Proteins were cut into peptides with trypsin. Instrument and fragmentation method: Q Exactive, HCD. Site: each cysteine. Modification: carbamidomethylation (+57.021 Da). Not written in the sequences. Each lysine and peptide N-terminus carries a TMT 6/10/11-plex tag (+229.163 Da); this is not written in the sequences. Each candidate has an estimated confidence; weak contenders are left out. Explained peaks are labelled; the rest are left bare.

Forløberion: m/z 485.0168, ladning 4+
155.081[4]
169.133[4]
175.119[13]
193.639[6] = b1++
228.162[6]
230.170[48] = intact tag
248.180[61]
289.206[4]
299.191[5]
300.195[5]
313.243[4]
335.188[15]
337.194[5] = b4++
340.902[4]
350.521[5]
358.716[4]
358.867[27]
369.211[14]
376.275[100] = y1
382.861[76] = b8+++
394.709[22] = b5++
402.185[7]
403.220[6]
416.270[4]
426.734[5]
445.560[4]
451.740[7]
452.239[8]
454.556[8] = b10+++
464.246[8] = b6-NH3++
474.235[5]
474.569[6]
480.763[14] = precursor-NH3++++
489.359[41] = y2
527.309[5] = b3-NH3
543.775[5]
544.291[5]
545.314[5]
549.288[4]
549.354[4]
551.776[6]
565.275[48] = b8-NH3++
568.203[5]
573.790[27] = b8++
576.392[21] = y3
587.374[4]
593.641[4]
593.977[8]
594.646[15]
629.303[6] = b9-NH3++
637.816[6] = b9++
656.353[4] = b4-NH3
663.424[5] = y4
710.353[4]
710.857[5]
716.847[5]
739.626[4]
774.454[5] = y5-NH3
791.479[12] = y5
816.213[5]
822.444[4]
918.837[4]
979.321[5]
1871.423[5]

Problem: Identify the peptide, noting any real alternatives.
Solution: RGTEDRSDQSSLK
Confidence: 0.99
Alternative assignments: none in contention

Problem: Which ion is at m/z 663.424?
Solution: Ion y4 is the peak at m/z 663.424: the last 4 residues (SSLK), charge 1+.